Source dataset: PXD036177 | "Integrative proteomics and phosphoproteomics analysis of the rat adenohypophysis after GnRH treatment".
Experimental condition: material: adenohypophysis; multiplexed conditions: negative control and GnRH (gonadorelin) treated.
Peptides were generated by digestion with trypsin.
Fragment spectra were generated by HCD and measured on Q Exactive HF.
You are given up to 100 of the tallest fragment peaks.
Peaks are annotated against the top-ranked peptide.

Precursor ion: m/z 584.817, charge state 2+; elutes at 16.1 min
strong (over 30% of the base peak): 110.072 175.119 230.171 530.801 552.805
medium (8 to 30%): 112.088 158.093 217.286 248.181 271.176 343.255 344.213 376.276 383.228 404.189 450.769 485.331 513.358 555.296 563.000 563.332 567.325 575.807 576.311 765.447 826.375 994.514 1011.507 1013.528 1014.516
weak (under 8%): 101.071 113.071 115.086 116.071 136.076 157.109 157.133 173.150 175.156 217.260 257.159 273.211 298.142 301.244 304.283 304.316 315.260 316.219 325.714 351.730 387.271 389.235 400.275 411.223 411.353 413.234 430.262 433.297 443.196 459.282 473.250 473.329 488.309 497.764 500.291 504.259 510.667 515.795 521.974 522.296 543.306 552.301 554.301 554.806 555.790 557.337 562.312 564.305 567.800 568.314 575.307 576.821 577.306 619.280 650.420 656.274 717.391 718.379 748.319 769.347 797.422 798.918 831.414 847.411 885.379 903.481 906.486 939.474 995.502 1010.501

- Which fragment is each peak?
  y1 +R (175.119), y3 +ND (404.189), y5 +HD (656.274), y7 +GL (826.375), b1 +(tmt)-L (343.255), b2 +G (400.275), b3 +L (513.358), b4 +H (650.420), b4^2 (325.714), b5 +D (765.447), b5^2 (383.228), b7 +ND (994.514), b7^2 (497.764), y1-18 (157.109), y1-17 (158.093), a1 (315.260), prec-18^2 (575.807), prec-17^2 (576.311), Imm-H (110.072), Imm-R-17 (112.088), cleaved tag (230.171)

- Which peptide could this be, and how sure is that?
  (tmt)-LGLHDNDR [0.95]

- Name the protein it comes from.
  RNA-binding protein Luc7-like (Luc7l2, B2RYP6), residues 197 to 204; it is shared, with other genes numbering 1.

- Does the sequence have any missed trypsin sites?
  None.